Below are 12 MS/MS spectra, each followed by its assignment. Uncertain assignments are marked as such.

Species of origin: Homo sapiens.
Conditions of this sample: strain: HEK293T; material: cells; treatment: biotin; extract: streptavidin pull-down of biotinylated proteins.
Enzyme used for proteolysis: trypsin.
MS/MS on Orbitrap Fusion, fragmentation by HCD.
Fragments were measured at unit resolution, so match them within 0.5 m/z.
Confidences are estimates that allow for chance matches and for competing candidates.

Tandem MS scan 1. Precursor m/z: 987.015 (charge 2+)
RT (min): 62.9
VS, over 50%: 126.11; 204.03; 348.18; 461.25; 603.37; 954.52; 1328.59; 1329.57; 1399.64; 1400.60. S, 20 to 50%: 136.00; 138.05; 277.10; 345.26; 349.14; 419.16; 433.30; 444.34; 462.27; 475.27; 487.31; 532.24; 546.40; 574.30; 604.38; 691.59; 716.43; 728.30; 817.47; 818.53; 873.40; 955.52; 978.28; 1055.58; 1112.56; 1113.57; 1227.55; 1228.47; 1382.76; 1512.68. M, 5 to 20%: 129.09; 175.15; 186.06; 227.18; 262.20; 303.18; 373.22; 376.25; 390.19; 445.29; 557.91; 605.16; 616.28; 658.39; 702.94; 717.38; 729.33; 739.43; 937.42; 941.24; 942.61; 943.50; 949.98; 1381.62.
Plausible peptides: {"ALYLIATN[+0.9840]GTPELQNPEK": 0.95}
Bond coverage: 11 of 17
Peak identities:
  129.09 y1-H2O
  136.00 Y immonium
  348.18 b3
  373.22 y3
  433.30 a4
  461.25 b4
  487.31 y4
  546.40 a5
  574.30 b5
  728.30 y6
  937.42 y8-NH3
  942.61 y17-H2O^2+
  954.52 y8
  955.52 y8 isotope
  978.28 parent-H2O^2+
  1055.58 y9
  1112.56 y10
  1113.57 y10 isotope
  1227.55 y11
  1328.59 y12
  1381.62 y13-H2O
  1399.64 y13
  1400.60 y13 isotope
  1512.68 y14

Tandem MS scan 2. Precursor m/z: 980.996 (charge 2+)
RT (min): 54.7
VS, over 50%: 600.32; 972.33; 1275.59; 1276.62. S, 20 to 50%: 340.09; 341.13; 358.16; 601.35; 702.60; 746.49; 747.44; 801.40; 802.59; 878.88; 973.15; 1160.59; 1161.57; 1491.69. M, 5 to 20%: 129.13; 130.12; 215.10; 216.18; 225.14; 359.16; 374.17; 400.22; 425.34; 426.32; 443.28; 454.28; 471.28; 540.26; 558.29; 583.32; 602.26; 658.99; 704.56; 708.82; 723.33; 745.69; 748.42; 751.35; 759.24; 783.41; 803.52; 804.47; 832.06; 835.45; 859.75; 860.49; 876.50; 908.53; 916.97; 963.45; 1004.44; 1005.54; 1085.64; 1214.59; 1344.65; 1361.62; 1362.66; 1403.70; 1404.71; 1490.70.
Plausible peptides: {"ELDISKN[+0.9840]GVQEFPENIK": 0.98}
Bond coverage: 10 of 16
Peak identities:
  129.13 y1-H2O
  215.10 a2
  225.14 b2-H2O
  340.09 b3-H2O
  358.16 b3
  359.16 b3 isotope
  374.17 y3
  443.28 a4
  471.28 b4
  540.26 b5-H2O
  558.29 b5
  583.32 y5-NH3
  600.32 y5
  601.35 y5 isotope
  702.60 y12^2+
  747.44 y6
  748.42 y6 isotope
  783.41 b7-H2O
  801.40 b7
  802.59 y14^2+
  876.50 y7
  972.33 parent-H2O^2+
  1004.44 y8
  1005.54 y8 isotope
  1085.64 b10 or y9-H2O
  1160.59 y10
  1161.57 y10 isotope
  1214.59 b11
  1275.59 y11
  1276.62 y11 isotope
  1344.65 b12-NH3
  1361.62 b12
  1362.66 b12 isotope
  1403.70 y12
  1490.70 y13

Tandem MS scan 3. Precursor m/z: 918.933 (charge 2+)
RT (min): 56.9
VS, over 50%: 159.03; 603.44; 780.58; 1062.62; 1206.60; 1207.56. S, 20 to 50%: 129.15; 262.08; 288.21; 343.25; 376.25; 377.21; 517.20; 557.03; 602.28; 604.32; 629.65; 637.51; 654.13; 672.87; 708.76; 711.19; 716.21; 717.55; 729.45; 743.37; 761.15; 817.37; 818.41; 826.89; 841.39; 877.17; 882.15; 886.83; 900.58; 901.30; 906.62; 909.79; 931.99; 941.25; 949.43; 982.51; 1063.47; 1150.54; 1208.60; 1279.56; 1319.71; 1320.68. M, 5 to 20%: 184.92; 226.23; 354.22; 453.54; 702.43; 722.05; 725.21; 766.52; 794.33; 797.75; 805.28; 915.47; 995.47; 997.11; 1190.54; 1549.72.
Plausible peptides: {"WTNDLGSNMTIGAVN[+0.9840]SR": 0.95}
Bond coverage: 8 of 16
Peak identities:
  262.08 y2
  288.21 b2
  517.20 b4
  602.28 a5
  717.55 y7
  766.52 y15-H2O^2+
  818.41 y8
  909.79 parent-H2O^2+
  949.43 y9
  1150.54 y11
  1190.54 y12-NH3
  1207.56 y12
  1208.60 y12 isotope
  1320.68 y13
  1549.72 y15

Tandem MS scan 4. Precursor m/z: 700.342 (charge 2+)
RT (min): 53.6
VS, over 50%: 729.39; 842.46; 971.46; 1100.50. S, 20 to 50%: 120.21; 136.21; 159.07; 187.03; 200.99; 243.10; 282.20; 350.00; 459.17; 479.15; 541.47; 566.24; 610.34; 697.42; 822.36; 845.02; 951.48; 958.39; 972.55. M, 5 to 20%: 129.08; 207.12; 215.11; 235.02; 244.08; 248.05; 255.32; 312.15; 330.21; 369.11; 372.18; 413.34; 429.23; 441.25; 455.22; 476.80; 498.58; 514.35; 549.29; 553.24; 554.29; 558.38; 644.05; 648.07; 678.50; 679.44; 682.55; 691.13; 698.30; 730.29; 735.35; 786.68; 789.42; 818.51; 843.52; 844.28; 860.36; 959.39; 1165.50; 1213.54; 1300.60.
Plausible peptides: {"VSLEEIYSGC[+71.0371]TK": 0.75}
Peak identities:
  129.08 y1-H2O
  136.21 Y immonium
  159.07 a2
  187.03 b2
  248.05 y2
  282.20 b3-H2O
  429.23 b4
  479.15 y4
  549.29 y5-NH3
  558.38 b5
  566.24 y5
  729.39 y6
  730.29 y6 isotope
  842.46 y7
  843.52 y7 isotope
  971.46 y8
  972.55 y8 isotope
  1100.50 y9
  1213.54 y10
  1300.60 y11

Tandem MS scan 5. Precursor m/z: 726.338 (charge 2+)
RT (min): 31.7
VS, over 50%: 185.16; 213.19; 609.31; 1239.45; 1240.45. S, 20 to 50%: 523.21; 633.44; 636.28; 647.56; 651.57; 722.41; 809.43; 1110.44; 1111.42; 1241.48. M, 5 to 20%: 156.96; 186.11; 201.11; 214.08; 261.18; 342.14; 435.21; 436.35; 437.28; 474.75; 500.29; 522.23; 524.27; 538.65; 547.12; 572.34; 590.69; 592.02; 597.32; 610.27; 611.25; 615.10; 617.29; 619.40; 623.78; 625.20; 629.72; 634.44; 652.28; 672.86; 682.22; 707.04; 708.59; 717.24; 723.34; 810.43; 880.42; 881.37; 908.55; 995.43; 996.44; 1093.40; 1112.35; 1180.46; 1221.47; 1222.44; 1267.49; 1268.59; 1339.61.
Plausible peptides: {"IVEDDASISSC[+71.0371]NK": 0.90}
Bond coverage: 10 of 12
Peak identities:
  185.16 a2
  213.19 b2
  261.18 y2
  342.14 b3
  435.21 y3
  522.23 y4
  572.34 b5
  609.31 y5
  610.27 y5 isotope
  625.20 b6-H2O
  717.24 parent-H2O^2+
  722.41 y6
  723.34 y6 isotope
  809.43 y7
  810.43 y7 isotope
  880.42 y8
  995.43 y9
  1093.40 y10-NH3
  1110.44 y10
  1111.42 y10 isotope
  1221.47 y11-H2O
  1222.44 y11-NH3
  1239.45 y11

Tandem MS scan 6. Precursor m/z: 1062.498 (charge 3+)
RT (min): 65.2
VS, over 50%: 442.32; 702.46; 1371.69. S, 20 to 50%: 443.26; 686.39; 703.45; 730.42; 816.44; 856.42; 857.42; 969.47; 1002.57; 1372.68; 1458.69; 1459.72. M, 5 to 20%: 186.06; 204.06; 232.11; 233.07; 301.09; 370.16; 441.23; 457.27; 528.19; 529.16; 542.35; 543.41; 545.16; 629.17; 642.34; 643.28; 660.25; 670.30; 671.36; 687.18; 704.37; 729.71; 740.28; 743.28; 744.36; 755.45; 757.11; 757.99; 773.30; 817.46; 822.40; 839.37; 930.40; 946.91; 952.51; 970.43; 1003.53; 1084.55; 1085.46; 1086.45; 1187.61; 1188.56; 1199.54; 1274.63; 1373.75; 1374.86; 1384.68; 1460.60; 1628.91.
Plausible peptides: {"TPSQQSNILDN[+0.9840]GQEDVSPSGQWNPYPLGR": 0.65, "TPSQQSN[+0.9840]ILDNGQEDVSPSGQWNPYPLGR": 0.20}
The doubt is over which residue is modified.
Peak identities for the first candidate:
  232.11 y2
  442.32 y4
  443.26 y4 isotope
  542.35 b5
  686.39 y12^2+
  702.46 y6
  703.45 y6 isotope
  743.28 b7
  816.44 y7
  817.46 y7 isotope
  839.37 b8-NH3
  856.42 b8
  857.42 b8 isotope
  952.51 b9-NH3
  969.47 b9
  970.43 b9 isotope
  1002.57 y8
  1003.53 y8 isotope
  1084.55 b10
  1085.46 b10 isotope
  1187.61 y10
  1188.56 y10 isotope
  1199.54 b11
  1274.63 y11
  1371.69 y12
  1384.68 b13
  1458.69 y13
  1459.72 y13 isotope

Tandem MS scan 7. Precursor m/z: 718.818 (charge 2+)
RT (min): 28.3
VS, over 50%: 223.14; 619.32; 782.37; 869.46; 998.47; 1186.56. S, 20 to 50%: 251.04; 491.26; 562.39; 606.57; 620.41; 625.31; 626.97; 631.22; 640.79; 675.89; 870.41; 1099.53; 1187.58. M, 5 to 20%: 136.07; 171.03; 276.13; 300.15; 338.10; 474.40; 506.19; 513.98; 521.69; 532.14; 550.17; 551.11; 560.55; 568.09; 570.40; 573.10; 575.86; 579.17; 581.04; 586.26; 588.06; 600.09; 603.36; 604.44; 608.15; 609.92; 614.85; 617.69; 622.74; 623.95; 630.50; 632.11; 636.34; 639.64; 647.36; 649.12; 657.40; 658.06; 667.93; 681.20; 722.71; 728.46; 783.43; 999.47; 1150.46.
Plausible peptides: {"SYSTESYGASQTR": 0.99}
Bond coverage: 9 of 12
Peak identities:
  136.07 Y immonium
  223.14 a2
  251.04 b2
  276.13 y2
  338.10 b3
  491.26 y4
  550.17 b5-H2O or y10^2+
  562.39 y5
  619.32 y6
  620.41 y6 isotope
  782.37 y7
  783.43 y7 isotope
  869.46 y8
  870.41 y8 isotope
  998.47 y9
  999.47 y9 isotope
  1099.53 y10
  1186.56 y11
  1187.58 y11 isotope

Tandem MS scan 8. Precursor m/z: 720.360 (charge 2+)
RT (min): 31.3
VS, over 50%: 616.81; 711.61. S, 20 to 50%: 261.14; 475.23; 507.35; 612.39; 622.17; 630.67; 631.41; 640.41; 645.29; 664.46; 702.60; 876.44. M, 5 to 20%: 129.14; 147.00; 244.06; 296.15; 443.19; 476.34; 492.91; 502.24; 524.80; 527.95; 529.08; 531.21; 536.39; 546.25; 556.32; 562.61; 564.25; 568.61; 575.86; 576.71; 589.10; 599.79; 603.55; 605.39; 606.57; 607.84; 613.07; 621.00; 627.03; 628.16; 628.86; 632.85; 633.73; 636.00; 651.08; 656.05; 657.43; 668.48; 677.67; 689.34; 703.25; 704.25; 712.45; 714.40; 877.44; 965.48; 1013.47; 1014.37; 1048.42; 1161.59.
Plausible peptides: {"ESPLHGTQ[+0.9840]NTINK": 0.80, "ESPLHGTQN[+0.9840]TINK": 0.15}
The doubt is over which residue is modified.
Peak identities for the first candidate:
  129.14 y1-H2O
  147.00 y1
  244.06 y2-NH3
  261.14 y2
  296.15 b3-H2O
  475.23 y4
  507.35 y9^2+
  536.39 a5
  546.25 b5-H2O
  564.25 b5
  612.39 y11^2+
  656.05 y12^2+
  704.25 b7-H2O
  711.61 parent-H2O^2+
  876.44 y8
  877.44 y8 isotope
  965.48 b9
  1013.47 y9
  1048.42 b10-H2O
  1161.59 b11-H2O

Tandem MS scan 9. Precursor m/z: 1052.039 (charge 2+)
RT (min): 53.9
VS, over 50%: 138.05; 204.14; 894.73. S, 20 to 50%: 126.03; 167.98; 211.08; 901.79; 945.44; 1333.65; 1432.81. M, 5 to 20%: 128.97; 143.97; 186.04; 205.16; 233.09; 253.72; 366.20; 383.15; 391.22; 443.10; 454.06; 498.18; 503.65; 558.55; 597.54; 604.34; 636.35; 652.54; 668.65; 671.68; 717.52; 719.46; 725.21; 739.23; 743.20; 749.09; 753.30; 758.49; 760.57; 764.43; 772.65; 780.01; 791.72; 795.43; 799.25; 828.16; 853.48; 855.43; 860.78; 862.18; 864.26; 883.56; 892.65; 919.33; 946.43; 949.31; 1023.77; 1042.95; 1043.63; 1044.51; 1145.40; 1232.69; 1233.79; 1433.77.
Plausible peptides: {"QEAAASLVTSTVGQQN[+0.9840]GSVVR": 0.80, "QEAAASLVTSTVGQQ[+0.9840]NGSVVR": 0.05}
The doubt is over which residue is modified.
Peak identities for the first candidate:
  383.15 b4-NH3
  454.06 b5-NH3
  743.20 y7-NH3
  753.30 b8-NH3
  760.57 y7
  764.43 y15-H2O^2+
  853.48 b9-H2O
  945.44 y9
  946.43 y9 isotope
  1042.95 parent-H2O^2+
  1044.51 y10
  1145.40 y11
  1232.69 y12
  1333.65 y13
  1432.81 y14
  1433.77 y14 isotope

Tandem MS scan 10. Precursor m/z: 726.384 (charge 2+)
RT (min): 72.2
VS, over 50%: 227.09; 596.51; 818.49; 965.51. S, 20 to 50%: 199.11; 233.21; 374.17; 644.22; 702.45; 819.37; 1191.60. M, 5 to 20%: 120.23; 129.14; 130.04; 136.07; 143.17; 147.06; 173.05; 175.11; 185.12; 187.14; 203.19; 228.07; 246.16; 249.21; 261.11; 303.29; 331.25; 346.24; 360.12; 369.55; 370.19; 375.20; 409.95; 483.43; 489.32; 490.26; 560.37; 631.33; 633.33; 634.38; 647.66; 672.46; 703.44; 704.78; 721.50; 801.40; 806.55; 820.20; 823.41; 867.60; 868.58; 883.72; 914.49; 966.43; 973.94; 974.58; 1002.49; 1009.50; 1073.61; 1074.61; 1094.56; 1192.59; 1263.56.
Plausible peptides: {"FLPEFPSC[+71.0371]SLLK": 0.65}
Peak identities:
  129.14 y1-H2O
  147.06 y1
  233.21 a2
  261.11 b2
  409.95 y7^2+
  483.43 y8^2+
  596.51 y10^2+
  721.50 y6
  818.49 y7
  819.37 y7 isotope
  965.51 y8
  966.43 y8 isotope
  1094.56 y9
  1191.60 y10
  1192.59 b10

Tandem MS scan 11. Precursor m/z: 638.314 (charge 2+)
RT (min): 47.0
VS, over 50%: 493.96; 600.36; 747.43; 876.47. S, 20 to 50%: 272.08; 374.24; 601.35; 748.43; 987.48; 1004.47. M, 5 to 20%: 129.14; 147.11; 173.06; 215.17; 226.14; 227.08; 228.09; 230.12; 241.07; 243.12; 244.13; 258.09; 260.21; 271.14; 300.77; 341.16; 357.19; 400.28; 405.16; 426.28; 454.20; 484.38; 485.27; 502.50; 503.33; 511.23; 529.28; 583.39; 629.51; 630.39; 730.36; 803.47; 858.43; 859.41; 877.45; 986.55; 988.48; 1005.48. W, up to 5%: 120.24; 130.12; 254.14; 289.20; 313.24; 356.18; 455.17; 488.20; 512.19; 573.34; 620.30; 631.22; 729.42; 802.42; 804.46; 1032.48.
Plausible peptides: {"N[+0.9840]GVQEFPENIK": 0.99}
Bond coverage: 9 of 10
Peak identities:
  129.14 y1-H2O
  147.11 y1
  173.06 b2
  243.12 y2-NH3
  244.13 a3
  254.14 b3-H2O
  260.21 y2
  272.08 b3
  300.77 y5^2+
  356.18 y3-H2O
  357.19 y3-NH3
  374.24 y3
  400.28 b4
  485.27 y4-H2O
  493.96 y8-H2O^2+
  503.33 y4
  511.23 b5-H2O
  529.28 b5
  583.39 y5-NH3
  600.36 y5
  601.35 y5 isotope
  629.51 parent-H2O^2+
  729.42 y6-H2O
  730.36 y6-NH3
  747.43 y6
  748.43 y6 isotope
  858.43 y7-H2O
  876.47 y7
  877.45 y7 isotope
  986.55 y8-H2O
  987.48 y8-NH3
  988.48 y8-NH3 isotope
  1004.47 y8
  1005.48 y8 isotope

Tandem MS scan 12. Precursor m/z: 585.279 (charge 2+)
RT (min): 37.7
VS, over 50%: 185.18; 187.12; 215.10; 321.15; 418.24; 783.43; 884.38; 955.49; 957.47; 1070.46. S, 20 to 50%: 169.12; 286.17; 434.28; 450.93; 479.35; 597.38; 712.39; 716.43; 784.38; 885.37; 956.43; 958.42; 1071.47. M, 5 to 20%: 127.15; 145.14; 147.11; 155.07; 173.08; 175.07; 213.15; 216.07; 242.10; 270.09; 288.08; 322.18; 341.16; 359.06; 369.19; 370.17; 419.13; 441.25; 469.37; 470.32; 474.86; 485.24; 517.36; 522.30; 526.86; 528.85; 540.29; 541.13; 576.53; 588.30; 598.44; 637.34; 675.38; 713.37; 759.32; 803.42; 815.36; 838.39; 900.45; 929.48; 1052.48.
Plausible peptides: {"VDATADYIC[+71.0371]K": 0.90}
Bond coverage: 9 of 9
Peak identities:
  147.11 y1
  187.12 a2
  215.10 b2
  286.17 b3
  321.15 y2
  369.19 b4-H2O
  434.28 y3
  576.53 parent-H2O^2+
  597.38 y4
  598.44 y4 isotope
  712.39 y5
  713.37 y5 isotope
  783.43 y6
  784.38 y6 isotope
  884.38 y7
  885.37 y7 isotope
  955.49 y8
  956.43 y8 isotope
  1052.48 y9-H2O
  1070.46 y9
  1071.47 y9 isotope